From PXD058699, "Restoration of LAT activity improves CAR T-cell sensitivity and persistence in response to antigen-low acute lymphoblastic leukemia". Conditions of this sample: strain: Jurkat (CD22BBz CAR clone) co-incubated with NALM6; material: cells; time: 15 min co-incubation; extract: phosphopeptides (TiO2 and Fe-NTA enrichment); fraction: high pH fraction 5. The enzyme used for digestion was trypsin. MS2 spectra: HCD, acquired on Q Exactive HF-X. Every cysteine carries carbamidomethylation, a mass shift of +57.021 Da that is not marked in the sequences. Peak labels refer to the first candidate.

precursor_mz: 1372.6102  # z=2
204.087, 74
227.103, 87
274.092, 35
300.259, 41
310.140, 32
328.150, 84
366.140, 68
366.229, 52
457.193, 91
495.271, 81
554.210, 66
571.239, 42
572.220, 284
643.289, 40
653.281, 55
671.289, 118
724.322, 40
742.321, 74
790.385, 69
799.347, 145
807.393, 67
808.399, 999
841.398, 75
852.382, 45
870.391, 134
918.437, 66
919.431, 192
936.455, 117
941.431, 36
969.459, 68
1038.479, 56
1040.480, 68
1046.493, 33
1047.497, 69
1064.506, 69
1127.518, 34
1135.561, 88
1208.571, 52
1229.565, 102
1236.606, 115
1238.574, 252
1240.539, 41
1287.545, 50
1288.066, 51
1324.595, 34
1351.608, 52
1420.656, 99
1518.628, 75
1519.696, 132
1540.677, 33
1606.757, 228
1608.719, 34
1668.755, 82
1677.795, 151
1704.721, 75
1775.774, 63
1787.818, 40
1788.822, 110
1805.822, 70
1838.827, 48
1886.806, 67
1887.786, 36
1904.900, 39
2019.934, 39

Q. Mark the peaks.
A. 366.23 (y3+), 495.27 (y4+), 808.40 (y7+), 936.46 (y8+), 1064.51 (y9+), 1135.56 (y10+), 1236.61 (y11+), 1351.61 (y12+), 1518.63 (y13+), 1704.72 (y15+), 1775.77 (y16+), 1287.55 (y23++), 742.32 (b7+), 841.40 (b8+), 969.46 (b9+), 1040.48 (b10+), 1127.52 (b11+), 790.39 (y7-H2O+), 918.44 (y8-H2O+), 919.43 (y8-NH3+), 1046.49 (y9-H2O+), 1047.50 (y9-NH3+), 1420.66 (y13-H3PO4+), 1519.70 (y14-H3PO4+), 1606.76 (y15-H3PO4+), 1677.80 (y16-H3PO4+), 1805.82 (y17-H3PO4+), 1886.81 (y17-NH3+), 1904.90 (y18-H3PO4+), 2019.93 (y19-H3PO4+), 1238.57 (y23-H3PO4++), 724.32 (b7-H2O+), 1208.57 (b12-H2O+), 1838.83 (b18-H3PO4+), 227.10 (int(PE)), 310.14 (int(PET-H2O)), 328.15 (int(PET)), 457.19 (int(PETE)), 571.24 (int(PSEEQ)), 572.22 (int(PETED)), 671.29 (int(PETEDV))

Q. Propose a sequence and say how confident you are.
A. {"AVPETEDVQASVS(+79.97)DTAQQPSEEQSK(+4.03)": 0.98}

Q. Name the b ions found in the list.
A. b7, b8, b9, b10 and b11.